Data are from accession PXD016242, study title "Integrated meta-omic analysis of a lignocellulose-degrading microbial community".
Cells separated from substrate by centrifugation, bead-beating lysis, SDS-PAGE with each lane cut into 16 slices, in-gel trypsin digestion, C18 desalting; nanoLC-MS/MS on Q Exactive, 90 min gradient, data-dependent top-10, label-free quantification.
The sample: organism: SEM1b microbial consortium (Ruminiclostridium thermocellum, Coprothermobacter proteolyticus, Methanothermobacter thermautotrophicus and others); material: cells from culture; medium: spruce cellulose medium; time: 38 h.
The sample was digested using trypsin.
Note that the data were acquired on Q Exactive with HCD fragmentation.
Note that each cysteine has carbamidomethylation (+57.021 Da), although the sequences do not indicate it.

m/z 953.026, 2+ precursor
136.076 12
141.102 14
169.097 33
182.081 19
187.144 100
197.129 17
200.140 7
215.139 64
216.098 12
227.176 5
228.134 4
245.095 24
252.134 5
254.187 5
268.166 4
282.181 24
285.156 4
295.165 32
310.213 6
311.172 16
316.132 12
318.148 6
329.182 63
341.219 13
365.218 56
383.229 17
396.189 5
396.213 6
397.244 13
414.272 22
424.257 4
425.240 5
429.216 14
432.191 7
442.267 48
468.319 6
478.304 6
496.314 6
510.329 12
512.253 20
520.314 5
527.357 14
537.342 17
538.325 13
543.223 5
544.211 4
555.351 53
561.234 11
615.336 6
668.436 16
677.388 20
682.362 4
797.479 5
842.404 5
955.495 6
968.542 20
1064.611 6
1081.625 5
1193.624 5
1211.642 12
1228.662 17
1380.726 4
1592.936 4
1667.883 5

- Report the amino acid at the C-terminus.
  Y, that is, tyrosine.

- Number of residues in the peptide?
  Residue count: 17.

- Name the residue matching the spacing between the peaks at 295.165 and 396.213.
  That is a gap of 101.048, so it matches threonine (T) (residue mass 101.048).

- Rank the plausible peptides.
  1. LTNLLLENGIM(ox)PAITLY | 0.99

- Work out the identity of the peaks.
  187.144 (a2), 215.139 (b2), 329.182 (b3), 555.351 (b5), 442.267 (b4), 169.097 (internal-PA), 295.165 (y2), 282.181 (internal-PAI), 245.095 (internal-M(ox)P), 414.272 (a4), 677.388 (y6), 968.542 (b9), 182.081 (y1), 1228.662 (b11), 383.229 (internal-PAIT), 197.129 (b2-H2O), 537.342 (b5-H2O), 668.436 (b6), 311.172 (b3-H2O), 141.102 (internal-PA-CO), 429.216 (internal-IM(ox)PA), 527.357 (a5), 538.325 (b5-NH3), 341.219 (internal-NLL), 316.132 (internal-M(ox)PA), 136.076 (imm Y), 216.098 (internal-TN), 1211.642 (b11-NH3), 200.140 (internal-NL-CO), 432.191 (internal-NGIM(ox)), 396.213 (y3), 318.148 (internal-GIM(ox)), 496.314 (internal-PAITL), 425.240 (b4-NH3), 1081.625 (b10), 797.479 (b7), 227.176 (internal-LL), 424.257 (b4-H2O), 285.156 (internal-NGI), 228.134 (internal-NL)

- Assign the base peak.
  m/z 187.144 = a2; the first 2 residues (LT), charge 1+, minus CO.